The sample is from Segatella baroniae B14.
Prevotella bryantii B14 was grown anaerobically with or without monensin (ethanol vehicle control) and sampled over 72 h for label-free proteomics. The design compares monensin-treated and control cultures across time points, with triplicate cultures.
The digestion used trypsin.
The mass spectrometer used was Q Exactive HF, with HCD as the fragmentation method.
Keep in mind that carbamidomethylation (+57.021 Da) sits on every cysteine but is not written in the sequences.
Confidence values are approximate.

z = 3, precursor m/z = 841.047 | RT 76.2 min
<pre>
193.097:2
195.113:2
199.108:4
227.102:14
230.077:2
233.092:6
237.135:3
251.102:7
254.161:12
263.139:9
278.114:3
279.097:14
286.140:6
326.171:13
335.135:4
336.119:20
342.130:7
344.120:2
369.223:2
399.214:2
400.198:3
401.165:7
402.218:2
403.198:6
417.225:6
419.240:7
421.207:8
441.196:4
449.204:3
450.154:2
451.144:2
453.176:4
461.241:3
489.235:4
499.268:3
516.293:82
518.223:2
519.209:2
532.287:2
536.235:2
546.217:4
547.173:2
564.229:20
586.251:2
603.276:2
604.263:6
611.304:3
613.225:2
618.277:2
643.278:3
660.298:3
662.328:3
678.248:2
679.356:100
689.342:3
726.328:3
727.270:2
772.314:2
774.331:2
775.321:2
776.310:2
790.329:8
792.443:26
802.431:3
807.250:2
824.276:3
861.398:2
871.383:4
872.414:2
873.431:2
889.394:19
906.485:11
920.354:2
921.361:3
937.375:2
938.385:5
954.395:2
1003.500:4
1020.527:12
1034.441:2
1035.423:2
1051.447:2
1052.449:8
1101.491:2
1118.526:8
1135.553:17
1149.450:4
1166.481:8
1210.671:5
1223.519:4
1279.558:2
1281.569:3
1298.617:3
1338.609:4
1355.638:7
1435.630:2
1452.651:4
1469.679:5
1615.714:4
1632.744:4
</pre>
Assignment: YDGLDPEVYNGYDNNIYPRPF (confidence 0.99)
PTMs: none
Chemical formula: C116H157N27O37
Calculated monoisotopic mass: 2520.1234 Da
Explained intensity: 80%
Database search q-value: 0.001
Source protein: Outer membrane protein (PBR_0332, D8DXY3)
Species: Segatella baroniae
What each peak is:
199.108 internal PE-CO
227.102 internal PE
230.077 internal DN
251.102 a2
254.161 internal PR
263.139 y2
278.114 internal YN
279.097 b2
286.140 internal DGL
326.171 internal LDP
335.135 internal YNG
336.119 b3
342.130 internal DPE
344.120 internal DNN
401.165 internal DGLD
402.218 y3-NH3
417.225 internal YPR
419.240 y3
421.207 a4
441.196 internal DPEV
449.204 b4
489.235 internal PEVY
499.268 y4-NH3
516.293 y4
536.235 a5
546.217 b5-H2O
564.229 b5
603.276 internal PEVYN
643.278 b6-H2O
660.298 internal PEVYNG
662.328 y5-NH3
679.356 y5
772.314 b7-H2O
790.329 b7
792.443 y6
861.398 a8
871.383 b8-H2O
889.394 b8
906.485 y7
1003.500 y8-NH3
1020.527 y8
1034.441 b9-H2O
1052.449 b9
1118.526 y9-NH3
1135.553 y9
1223.519 b11
1298.617 y10
1338.609 y11-NH3
1355.638 y11
1452.651 y12-NH3
1469.679 y12
1615.714 y13-NH3
1632.744 y13